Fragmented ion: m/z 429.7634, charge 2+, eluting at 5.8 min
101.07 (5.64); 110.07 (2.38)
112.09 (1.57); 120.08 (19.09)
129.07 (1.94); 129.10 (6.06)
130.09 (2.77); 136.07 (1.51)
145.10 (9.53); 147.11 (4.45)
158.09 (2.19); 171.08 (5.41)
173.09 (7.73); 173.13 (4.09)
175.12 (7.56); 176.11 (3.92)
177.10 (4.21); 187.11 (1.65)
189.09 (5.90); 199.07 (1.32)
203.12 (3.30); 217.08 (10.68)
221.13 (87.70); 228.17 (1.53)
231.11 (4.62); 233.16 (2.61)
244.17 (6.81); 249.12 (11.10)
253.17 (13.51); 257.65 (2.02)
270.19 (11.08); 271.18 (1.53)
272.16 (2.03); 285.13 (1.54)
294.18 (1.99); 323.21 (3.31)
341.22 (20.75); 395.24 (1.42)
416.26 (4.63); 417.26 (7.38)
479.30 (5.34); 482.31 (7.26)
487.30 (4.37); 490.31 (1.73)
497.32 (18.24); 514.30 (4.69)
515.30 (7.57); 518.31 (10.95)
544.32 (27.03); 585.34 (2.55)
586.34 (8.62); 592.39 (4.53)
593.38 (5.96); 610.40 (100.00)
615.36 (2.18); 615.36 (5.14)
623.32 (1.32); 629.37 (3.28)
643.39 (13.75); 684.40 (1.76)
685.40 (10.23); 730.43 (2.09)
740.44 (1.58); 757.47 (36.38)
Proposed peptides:
1) TFLRPPK, 99%
PTMs: none
Elemental formula: C41H67N11O9
Share of listed intensity explained: 62%
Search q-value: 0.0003
Neutral mass: 857.512 Da
Residues the ladder does not order: none
Fragment matches: imm(R-NH3) at 112.09; imm(F) at 120.08; y1-H2O at 129.10; y1-NH3 at 130.09; y1 at 147.11; a2 at 221.13; b2-H2O at 231.11; y2 at 244.17; b2 at 249.12; int LR at 270.19; y3-H2O at 323.21; y3 at 341.22; int FLR at 417.26; y4 at 497.32; b4 at 518.31; y5-NH3 at 593.38; y5 at 610.40; b5 at 615.36; y6-NH3 at 740.44; y6 at 757.47

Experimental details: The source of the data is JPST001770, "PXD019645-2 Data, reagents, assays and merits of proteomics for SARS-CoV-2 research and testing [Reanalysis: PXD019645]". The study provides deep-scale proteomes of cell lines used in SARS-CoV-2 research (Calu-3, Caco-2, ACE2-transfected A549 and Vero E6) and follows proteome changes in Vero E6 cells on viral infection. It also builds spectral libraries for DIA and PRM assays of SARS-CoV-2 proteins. Enzyme: trypsin. Data were collected on Orbitrap Fusion Lumos.